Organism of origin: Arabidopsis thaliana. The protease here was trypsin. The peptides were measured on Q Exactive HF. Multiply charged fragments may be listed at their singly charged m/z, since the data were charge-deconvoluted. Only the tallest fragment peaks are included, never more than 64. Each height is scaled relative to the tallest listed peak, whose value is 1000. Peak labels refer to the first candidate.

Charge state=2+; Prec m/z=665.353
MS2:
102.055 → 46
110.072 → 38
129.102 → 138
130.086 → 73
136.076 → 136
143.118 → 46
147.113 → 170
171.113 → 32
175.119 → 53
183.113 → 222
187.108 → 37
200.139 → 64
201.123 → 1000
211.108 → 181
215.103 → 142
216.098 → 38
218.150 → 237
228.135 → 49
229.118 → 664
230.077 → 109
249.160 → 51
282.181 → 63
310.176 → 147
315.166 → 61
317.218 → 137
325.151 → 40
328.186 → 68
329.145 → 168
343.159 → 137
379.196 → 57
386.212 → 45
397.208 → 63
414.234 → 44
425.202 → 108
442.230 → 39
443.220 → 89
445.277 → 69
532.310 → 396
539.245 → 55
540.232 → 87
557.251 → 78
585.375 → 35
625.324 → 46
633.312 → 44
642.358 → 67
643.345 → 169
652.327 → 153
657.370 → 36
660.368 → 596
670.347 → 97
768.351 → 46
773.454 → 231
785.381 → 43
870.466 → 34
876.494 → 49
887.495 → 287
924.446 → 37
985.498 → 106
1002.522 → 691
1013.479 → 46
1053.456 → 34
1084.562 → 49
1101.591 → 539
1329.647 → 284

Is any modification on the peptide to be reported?
Negative.

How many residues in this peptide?
It contains 12 residues.

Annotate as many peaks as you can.
y1 at 147.113; y2 at 218.150; y3 at 317.218; y4 at 445.277; y5 at 532.310; y6 at 660.368; y7 at 773.454; y8 at 887.495; y9 at 1002.522; y10 at 1101.591; b2 at 229.118; b3 at 328.186; b5 at 557.251; b6 at 670.347; y1-H2O at 129.102; y1-NH3 at 130.086; y2-H2O at 200.139; y6-H2O at 642.358; y6-NH3 at 643.345; y8-NH3 at 870.466; y9-NH3 at 985.498; y10-NH3 at 1084.562; b2-H2O at 211.108; b3-H2O at 310.176; b4-H2O at 425.202; b5-H2O at 539.245; b5-NH3 at 540.232; b6-H2O at 652.327; a1 at 102.055; a2 at 201.123; int VA-CO at 143.118; int VA at 171.113; int VD-CO at 187.108; int VD at 215.103; int QS at 216.098; int NI at 228.135; int DN at 230.077; int SQV at 315.166; int VDN at 329.145; int DNI at 343.159; int VDNI at 442.230

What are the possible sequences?
EVVDNIQSQVAK (0.99)

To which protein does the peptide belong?
V-type proton ATPase subunit C (VHA-C, Q9SDS7), residues 120 to 131; it is shared, with other genes numbering 1.